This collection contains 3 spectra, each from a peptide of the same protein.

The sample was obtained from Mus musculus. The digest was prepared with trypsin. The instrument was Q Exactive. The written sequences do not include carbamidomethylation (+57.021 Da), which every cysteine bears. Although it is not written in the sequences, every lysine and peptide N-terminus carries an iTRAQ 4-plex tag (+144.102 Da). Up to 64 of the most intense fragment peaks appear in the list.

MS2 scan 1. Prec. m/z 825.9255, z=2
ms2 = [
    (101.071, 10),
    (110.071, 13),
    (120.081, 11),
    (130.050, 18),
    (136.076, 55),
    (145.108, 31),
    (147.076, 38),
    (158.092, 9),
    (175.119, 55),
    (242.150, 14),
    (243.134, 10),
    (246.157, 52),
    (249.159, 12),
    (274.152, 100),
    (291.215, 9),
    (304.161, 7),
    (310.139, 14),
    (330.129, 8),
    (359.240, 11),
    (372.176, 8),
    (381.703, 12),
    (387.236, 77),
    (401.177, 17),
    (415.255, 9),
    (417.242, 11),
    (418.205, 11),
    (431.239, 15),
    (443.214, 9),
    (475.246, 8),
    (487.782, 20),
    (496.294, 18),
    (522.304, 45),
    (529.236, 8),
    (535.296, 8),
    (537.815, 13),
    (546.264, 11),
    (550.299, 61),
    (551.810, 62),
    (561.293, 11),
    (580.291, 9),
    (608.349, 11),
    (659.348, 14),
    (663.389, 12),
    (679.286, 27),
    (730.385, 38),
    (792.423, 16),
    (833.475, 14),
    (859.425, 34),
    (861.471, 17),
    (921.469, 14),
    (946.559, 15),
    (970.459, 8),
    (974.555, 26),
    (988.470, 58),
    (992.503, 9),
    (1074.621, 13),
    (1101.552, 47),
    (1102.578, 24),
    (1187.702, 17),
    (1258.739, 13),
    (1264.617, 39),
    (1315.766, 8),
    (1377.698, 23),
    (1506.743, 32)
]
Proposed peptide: ELYIEEALQNER, 99%
Ions assigned:
* 101.07 = Imm-Q
* 136.08 = Imm-Y
* 145.11 = tag ion
* 158.09 = y1-17
* 175.12 = y1
* 242.15 = int(LQ)
* 243.13 = int(IE)
* 246.16 = a1
* 274.15 = b1
* 304.16 = y2
* 330.13 = int(EEA)
* 359.24 = a2
* 372.18 = int(IEE)
* 387.24 = b2
* 401.18 = y3-17
* 418.21 = y3
* 443.21 = int(IEEA)
* 522.30 = a3
* 529.24 = y4-17
* 546.26 = y4
* 550.30 = b3
* 659.35 = y5
* 663.39 = b4
* 730.39 = y6
* 792.42 = b5
* 859.43 = y7
* 921.47 = b6
* 970.46 = y8-18
* 988.47 = y8
* 992.50 = b7
* 1101.55 = y9
* 1264.62 = y10
* 1377.70 = y11

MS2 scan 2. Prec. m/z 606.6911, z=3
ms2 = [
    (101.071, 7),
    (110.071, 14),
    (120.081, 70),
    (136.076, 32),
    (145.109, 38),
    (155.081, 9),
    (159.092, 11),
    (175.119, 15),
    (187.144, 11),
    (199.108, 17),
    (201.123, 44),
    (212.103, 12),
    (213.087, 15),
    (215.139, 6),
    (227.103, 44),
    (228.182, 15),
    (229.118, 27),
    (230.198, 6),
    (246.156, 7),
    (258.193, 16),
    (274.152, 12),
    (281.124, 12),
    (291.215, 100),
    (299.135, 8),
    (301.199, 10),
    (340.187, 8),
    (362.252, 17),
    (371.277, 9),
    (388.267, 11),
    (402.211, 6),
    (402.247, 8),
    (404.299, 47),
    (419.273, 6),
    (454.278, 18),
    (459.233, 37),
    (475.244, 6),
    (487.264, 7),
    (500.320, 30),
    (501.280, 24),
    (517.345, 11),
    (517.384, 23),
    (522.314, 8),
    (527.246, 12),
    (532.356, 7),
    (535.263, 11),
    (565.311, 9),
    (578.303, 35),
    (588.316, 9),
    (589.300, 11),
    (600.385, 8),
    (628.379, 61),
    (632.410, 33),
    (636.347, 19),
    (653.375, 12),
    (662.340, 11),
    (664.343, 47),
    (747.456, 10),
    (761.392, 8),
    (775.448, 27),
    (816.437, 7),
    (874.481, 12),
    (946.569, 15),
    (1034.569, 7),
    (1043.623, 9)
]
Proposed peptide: ILEQFPGGSIDLLK, 99%
Ions assigned:
* 101.07 = Imm-Q
* 120.08 = Imm-F
* 145.11 = tag ion
* 212.10 = int(PGG)
* 230.20 = a1
* 258.19 = b1
* 291.22 = y1
* 299.14 = int(PGGS)
* 371.28 = b2
* 404.30 = y2
* 500.32 = b3
* 517.38 = y3
* 522.31 = y9^2
* 527.25 = int(PGGSID)
* 600.39 = a4
* 628.38 = b4
* 632.41 = y4
* 747.46 = a5
* 775.45 = b5
* 946.57 = y8
* 1043.62 = y9

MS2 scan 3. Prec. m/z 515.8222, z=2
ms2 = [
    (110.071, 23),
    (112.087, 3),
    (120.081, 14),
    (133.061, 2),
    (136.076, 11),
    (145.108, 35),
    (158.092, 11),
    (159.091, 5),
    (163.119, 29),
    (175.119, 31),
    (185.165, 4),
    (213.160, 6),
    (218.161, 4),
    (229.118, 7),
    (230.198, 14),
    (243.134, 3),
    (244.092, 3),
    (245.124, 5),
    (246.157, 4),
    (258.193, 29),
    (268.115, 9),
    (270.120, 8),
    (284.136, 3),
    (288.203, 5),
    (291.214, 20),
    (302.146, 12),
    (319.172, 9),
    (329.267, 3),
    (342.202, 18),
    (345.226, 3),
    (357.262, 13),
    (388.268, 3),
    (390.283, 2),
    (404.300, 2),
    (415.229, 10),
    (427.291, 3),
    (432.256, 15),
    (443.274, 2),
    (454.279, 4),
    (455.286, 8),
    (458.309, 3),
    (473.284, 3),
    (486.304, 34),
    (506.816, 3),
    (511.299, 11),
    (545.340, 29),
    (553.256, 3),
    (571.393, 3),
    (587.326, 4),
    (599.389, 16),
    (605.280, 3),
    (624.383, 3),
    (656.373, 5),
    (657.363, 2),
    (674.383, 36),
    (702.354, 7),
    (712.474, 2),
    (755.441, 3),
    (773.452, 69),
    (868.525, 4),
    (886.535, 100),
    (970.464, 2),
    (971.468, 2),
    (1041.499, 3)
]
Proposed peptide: LVEIIGSR, 99%
Ions assigned:
* 112.09 = Imm-R-17
* 145.11 = tag ion
* 158.09 = y1-17
* 175.12 = y1
* 229.12 = int(VE)
* 230.20 = a1
* 243.13 = int(EI)
* 245.12 = y2-17
* 258.19 = b1
* 302.15 = y3-17
* 319.17 = y3
* 329.27 = a2
* 342.20 = int(VEI)
* 357.26 = b2
* 415.23 = y4-17
* 432.26 = y4
* 455.29 = int(VEII)
* 458.31 = a3
* 486.30 = b3
* 506.82 = precursor-18^2
* 545.34 = y5
* 571.39 = a4
* 599.39 = b4
* 656.37 = y6-18
* 657.36 = y6-17
* 674.38 = y6
* 712.47 = b5
* 755.44 = y7-18
* 773.45 = y7

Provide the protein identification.
Ethylmalonyl-CoA decarboxylase (Echdc1, Q9D9V3).

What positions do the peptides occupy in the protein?
ILEQFPGGSIDLLK (61-74), LVEIIGSR (214-221), ELYIEEALQNER (287-298).

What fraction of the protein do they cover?
The covered part amounts to 34 of 322 residues (11%).